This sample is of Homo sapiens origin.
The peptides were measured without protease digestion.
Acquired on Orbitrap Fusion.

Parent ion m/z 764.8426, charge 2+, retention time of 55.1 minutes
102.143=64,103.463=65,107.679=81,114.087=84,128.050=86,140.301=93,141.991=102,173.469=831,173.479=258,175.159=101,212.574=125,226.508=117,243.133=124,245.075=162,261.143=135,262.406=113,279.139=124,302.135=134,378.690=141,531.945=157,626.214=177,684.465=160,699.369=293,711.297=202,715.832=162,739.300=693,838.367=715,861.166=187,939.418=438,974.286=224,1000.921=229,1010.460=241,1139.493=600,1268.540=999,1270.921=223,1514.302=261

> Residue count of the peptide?
The peptide is 14 residues long.

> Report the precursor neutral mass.
Subtract 1.00728 from the m/z and multiply the result by 2: 1527.671 Da.

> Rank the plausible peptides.
- DSNHDGIVTAEELE, 99%

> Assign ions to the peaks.
y2-H2O+ = 243.133; y2+ = 261.143; int(TAE) = 302.135; b6+ = 626.214; b7+ = 739.300; b8+ = 838.367; b9+ = 939.418; b10+ = 1010.460; b11+ = 1139.493; b12+ = 1268.540